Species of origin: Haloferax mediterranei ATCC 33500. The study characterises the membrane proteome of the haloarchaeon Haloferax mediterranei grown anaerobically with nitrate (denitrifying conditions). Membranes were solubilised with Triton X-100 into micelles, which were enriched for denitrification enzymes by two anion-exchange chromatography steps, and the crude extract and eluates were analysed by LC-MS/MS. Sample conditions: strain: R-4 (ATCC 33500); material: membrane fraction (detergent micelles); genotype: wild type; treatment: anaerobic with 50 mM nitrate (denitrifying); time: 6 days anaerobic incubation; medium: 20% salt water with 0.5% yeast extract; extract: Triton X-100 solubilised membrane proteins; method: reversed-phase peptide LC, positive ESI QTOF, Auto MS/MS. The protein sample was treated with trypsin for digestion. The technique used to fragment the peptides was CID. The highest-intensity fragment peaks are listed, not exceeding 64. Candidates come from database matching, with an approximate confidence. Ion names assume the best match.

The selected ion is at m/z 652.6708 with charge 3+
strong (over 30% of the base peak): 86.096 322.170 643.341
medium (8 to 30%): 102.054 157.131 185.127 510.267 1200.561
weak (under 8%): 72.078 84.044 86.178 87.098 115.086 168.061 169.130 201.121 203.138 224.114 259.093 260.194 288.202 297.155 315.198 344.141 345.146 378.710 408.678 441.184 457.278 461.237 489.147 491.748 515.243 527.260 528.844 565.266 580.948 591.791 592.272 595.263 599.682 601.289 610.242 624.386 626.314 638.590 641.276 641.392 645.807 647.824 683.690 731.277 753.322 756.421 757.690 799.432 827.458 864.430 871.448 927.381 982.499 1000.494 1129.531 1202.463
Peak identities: {"y2+": 288.202, "y5+": 643.341, "y5++": 322.170, "y7+": 827.458, "b2+": 185.127, "b6+": 641.392, "b7+": 756.421, "b7++": 378.710, "b8+": 871.448, "b9+": 1000.494, "b10+": 1129.531, "b10++": 565.266, "b11+": 1200.561, "y5-NH3+": 626.314, "b9-H2O+": 982.499, "b9-H2O++": 491.748, "b11-H2O++": 591.791, "b11-NH3++": 592.272, "a2+": 157.131, "int. EE": 259.093, "int. IDD": 344.141, "int. DDEE": 489.147, "int. K[Carbamyl]IDD": 515.243, "Imm-E-H2O": 84.044, "Imm-L/I": 86.096, "Imm-E": 102.054, "Imm-L/I isotope": 87.098}
Putative IDs:
#1 ALATK[Carbamyl]IDDEEALPEELR, probability 0.60
#2 [Carbamyl]-ALATKIDDEEALPEELR, probability 0.10
Observed mass: 1954.991 Da